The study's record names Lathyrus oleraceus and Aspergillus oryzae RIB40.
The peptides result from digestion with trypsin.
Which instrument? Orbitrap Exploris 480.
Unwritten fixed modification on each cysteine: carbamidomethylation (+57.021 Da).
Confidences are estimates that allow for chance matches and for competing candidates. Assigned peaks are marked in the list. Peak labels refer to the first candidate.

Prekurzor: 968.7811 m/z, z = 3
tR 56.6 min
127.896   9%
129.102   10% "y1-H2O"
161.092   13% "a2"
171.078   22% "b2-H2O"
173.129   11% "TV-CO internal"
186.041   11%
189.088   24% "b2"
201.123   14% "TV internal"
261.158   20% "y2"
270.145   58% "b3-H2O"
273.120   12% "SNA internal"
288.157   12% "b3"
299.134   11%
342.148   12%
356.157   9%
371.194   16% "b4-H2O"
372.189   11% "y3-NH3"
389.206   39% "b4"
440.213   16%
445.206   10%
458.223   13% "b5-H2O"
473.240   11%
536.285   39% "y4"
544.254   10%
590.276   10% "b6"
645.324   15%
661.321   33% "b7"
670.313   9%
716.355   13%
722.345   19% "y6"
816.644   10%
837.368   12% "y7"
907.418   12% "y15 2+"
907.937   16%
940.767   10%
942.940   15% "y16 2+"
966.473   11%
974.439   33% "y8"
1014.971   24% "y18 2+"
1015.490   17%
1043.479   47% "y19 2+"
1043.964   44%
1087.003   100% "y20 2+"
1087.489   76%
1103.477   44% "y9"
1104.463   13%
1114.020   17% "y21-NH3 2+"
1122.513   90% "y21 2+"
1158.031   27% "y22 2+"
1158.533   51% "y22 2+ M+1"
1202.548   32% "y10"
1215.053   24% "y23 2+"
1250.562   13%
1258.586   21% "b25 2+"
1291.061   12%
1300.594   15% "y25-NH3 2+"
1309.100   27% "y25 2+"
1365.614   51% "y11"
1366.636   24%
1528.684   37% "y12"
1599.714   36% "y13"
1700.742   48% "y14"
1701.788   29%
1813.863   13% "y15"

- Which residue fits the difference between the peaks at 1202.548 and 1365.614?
  A difference of 163.066 is observed; it matches tyrosine (Y), residue mass 163.063.

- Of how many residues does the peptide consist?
  28 residues long.

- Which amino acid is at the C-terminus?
  K, that is, lysine.

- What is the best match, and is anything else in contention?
  STVTSNAASGGSALTAYYVEHDADFQNK (prob. 99%)

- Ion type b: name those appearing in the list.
  b2, b3, b4, b6, b7 and b25.

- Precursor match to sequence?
  The theoretical value, m/z 968.7809, yields a relative error of +0.2 ppm.

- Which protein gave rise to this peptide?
  SspA (sspA, C5H8J4, Aspergillus oryzae), residues 45 to 72.

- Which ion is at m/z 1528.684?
  The ion y12 accounts for m/z 1528.684: the last 12 residues (YYVEHDADFQNK), charge 1+.